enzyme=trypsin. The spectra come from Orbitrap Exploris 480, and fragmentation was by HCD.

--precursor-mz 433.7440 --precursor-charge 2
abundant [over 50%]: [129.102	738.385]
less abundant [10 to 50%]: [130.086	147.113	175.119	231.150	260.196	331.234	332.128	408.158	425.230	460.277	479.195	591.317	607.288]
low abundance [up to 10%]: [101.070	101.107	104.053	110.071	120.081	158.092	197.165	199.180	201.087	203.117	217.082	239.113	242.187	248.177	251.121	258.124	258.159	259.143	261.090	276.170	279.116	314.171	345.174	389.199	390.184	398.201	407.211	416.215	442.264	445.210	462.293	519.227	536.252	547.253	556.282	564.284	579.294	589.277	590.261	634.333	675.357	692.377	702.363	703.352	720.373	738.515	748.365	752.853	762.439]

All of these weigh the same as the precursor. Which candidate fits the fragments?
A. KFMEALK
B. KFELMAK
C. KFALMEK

A = KFMEALK.

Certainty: confident, 99%
Marked peaks: 738.385 is y_6 | 129.102 is y_1-H2O | 591.317 is y_5 | 425.230 is parent-NH3^2 | 147.113 is y_1 | 130.086 is y_1-NH3 | 332.128 is int MEA | 479.195 is int FMEA | 331.234 is y_3 | 260.196 is y_2 | 607.288 is b_5 | 460.277 is y_4 | 408.158 is int FME | 590.261 is b_5-NH3 | 120.081 is immonium F | 279.116 is int FM | 720.373 is b_6 | 251.121 is int FM-CO | 101.107 is a_1 | 519.227 is b_4-NH3 | 692.377 is a_6 | 261.090 is int ME | 445.210 is int MEAL | 703.352 is b_6-NH3 | 579.294 is a_5 | 104.053 is immonium M | 536.252 is b_4 | 442.264 is y_4-H2O | 259.143 is b_2-NH3 | 390.184 is b_3-NH3 | 276.170 is b_2 | 589.277 is b_5-H2O | 258.159 is b_2-H2O | 407.211 is b_3 | 702.363 is b_6-H2O | 201.087 is int EA | 242.187 is y_2-H2O | 248.177 is a_2 | 314.171 is int EAL | 389.199 is b_3-H2O